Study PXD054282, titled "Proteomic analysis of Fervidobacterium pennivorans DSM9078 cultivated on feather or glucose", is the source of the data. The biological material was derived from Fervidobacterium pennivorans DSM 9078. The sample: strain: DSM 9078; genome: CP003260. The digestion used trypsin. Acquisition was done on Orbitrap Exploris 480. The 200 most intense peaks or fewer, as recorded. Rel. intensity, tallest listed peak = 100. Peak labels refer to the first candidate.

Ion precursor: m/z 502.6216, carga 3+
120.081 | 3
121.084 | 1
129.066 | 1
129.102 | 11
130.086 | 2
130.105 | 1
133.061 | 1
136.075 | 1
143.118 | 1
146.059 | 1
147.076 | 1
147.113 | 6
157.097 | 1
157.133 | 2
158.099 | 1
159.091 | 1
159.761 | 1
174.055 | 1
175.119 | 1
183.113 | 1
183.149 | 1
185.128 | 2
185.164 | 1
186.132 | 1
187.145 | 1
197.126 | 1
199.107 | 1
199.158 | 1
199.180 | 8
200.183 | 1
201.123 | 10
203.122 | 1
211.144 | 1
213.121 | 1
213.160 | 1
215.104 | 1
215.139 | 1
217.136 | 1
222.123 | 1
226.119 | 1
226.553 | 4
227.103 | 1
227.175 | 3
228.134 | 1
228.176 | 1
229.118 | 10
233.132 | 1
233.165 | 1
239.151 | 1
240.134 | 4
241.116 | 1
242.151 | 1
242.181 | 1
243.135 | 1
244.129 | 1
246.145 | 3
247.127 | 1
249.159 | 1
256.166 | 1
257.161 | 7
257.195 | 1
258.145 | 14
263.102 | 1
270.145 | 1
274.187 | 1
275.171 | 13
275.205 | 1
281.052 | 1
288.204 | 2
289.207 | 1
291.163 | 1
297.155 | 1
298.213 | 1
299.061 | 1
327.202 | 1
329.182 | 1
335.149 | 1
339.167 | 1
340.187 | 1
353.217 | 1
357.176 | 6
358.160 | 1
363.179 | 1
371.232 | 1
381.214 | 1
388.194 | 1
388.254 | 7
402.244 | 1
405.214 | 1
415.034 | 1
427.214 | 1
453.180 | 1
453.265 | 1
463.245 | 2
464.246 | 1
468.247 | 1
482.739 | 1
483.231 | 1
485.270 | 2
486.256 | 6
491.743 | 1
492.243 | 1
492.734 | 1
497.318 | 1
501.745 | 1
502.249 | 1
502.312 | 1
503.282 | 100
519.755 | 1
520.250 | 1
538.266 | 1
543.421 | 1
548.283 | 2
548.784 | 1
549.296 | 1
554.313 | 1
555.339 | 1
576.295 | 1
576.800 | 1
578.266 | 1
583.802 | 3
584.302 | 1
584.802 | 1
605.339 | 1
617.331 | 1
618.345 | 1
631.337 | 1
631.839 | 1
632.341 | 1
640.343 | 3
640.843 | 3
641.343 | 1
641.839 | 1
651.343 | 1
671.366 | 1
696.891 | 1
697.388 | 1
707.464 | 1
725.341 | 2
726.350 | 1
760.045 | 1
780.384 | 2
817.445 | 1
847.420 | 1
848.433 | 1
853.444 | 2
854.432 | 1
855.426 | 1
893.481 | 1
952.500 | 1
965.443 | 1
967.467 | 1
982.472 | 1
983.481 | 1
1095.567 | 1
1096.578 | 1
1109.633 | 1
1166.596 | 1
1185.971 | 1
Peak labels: 129.102 y1-H2O, 199.180 a2, 147.113 y1, 227.175 b2, 583.802 y9²⁺, 640.343 y10²⁺, 640.843 y10²⁺+i, 120.081 immonium F, 463.245 y3, 725.341 y5, 130.086 y1-NH3, 853.444 y6, 548.283 y8²⁺, 982.472 y7, 548.784 y8²⁺+i, 584.302 y9²⁺+i, 353.217 internal LEK-H2O, 697.388 y11²⁺+i, 641.343 y10²⁺+2i, 726.350 y5+i, 983.481 y7+i, 696.891 y11²⁺, 298.213 internal LLA, 584.802 y9²⁺+2i, 482.739 y7-H2O²⁺, 578.266 y4, 491.743 y7²⁺, 130.105 y1-H2O+i, 200.183 a2+i, 371.232 internal LEK, 1166.596 y9, 427.214 y6²⁺, 464.246 y3+i, 631.337 y10-H2O²⁺, 1096.578 y8+i, 1095.567 y8, 492.243 y7²⁺+i, 641.839 y10²⁺+3i, 632.341 y10-H2O²⁺+2i, 483.231 y7-NH3²⁺, 405.214 internal EKF, 631.839 y10-H2O²⁺+i, 363.179 y5²⁺, 671.366 b11-H2O²⁺, 965.443 y7-NH3, 228.176 b2+i, 121.084 immonium F+i
Interpretation: LLLALEKFDC(+57.02)RK
Confidence: 99%
Modifications: carbamidomethylation on C10 | Chemical formula: C68H116N18O18S | Calculated mass: 1504.8436 Da | Intensity explained: 22% | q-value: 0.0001 | Neutral mass: 1504.843 Da | Order not fixed by the main ion series: C10-R11